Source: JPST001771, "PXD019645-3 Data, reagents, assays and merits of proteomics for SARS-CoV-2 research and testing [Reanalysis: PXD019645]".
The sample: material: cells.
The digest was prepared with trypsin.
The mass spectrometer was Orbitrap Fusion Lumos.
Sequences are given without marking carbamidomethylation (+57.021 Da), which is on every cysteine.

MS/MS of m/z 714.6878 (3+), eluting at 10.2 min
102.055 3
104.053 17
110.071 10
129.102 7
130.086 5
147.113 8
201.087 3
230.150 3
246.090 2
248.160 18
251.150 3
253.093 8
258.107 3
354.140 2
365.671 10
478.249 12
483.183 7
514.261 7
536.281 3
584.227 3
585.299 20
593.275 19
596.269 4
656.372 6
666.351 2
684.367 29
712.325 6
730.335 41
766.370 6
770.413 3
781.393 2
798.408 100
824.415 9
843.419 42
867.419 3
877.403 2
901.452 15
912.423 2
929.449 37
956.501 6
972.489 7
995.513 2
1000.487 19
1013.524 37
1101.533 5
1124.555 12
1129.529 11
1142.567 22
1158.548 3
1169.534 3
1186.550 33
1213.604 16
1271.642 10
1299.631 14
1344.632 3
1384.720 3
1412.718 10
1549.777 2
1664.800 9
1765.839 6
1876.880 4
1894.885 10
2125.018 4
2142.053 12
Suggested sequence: ERVEAVNMAEGIIHDTETK - 0.90; else REVEAVNMAEGIIHDTETK - 0.05
Bond coverage: 15 of 18; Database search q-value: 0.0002; Order taken from the database: E1-E4
Matched peaks for the leading candidate: y1 +K = 147.11 | y2 +T = 248.16 | y4 +TE = 478.25 | y5 +D = 593.28 | y6 +H = 730.34 | y6(2+) = 365.67 | y7 +I = 843.42 | y8 +I = 956.50 | y9 +G = 1013.52 | y10 +E = 1142.57 | y11 +A = 1213.60 | y12 +M = 1344.63 | b4 = 514.26 | b5 +A = 585.30 | b6 +V = 684.37 | b7 +N = 798.41 | b8 +M = 929.45 | b9 +A = 1000.49 | b10 +E = 1129.53 | b11 +G = 1186.55 | b12 +I = 1299.63 | b13 +I = 1412.72 | b14 +H = 1549.78 | b15 +D = 1664.80 | b16 +T = 1765.84 | b17 +E = 1894.89 | y1-H2O = 129.10 | y1-NH3 = 130.09 | y2-H2O = 230.15 | y6-H2O = 712.33 | y9-H2O = 995.51 | y10-H2O = 1124.56 | b6-H2O = 666.35 | b8-NH3 = 912.42 | b11-NH3 = 1169.53 | b17-H2O = 1876.88 | a1 = 102.06 | a6 = 656.37 | a7 = 770.41 | a8 = 901.45 | a9 = 972.49 | a10 = 1101.53 | a11 = 1158.55 | a12 = 1271.64 | a13 = 1384.72 | precursor = 2142.05 | internal-EA = 201.09 | internal-NM = 246.09 | internal-IH = 251.15 | internal-HD = 253.09 | internal-AEG = 258.11 | internal-HDT = 354.14 | internal-HDTE = 483.18 | M immonium = 104.05 | H immonium = 110.07